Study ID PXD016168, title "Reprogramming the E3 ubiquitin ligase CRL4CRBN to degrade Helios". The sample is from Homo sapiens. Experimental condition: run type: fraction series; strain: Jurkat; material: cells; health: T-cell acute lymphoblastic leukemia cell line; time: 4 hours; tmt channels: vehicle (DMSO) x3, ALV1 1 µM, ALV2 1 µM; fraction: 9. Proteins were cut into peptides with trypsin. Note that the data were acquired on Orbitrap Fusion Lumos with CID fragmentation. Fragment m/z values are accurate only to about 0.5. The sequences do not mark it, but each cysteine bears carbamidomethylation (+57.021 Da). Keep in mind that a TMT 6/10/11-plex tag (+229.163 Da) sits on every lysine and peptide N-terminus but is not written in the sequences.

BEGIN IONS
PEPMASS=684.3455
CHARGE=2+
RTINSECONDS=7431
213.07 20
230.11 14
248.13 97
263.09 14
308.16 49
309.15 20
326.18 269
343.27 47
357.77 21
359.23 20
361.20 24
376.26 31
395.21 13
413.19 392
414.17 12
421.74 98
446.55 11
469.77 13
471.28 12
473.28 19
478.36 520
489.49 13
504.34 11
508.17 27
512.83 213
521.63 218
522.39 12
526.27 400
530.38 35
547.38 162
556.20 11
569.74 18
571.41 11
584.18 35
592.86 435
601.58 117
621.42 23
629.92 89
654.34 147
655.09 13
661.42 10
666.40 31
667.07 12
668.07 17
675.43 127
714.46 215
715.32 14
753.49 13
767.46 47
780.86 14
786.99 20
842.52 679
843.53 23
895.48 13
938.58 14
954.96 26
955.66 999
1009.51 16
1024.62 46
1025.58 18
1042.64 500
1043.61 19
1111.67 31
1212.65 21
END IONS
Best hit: ENQLQLSCF, probability 99%
Formula: C56[13C]4H95N14[15N]O19S | Cleavages seen: 6 of 8 | Source protein: Ubiquitin carboxyl-terminal hydrolase 14 (USP14, P54578) | Organism: Homo sapiens | Observed mass: 1366.676 Da | Order taken from the database: N2-Q3, C8-F9
Matched peaks: 326.18 = y(2); 413.19 = y(3); 526.27 = y(4); 654.34 = y(5); 767.46 = y(6); 359.23 = b(1); 714.46 = b(4); 842.52 = b(5); 955.66 = b(6); 1042.64 = b(7); 308.16 = y(2)-H2O; 508.17 = y(4)-H2O; 1024.62 = b(7)-H2O; 675.43 = p-H2O++; 414.17 = y(3) M+1; 715.32 = b(4) M+1; 843.53 = b(5) M+1; 1043.61 = b(7) M+1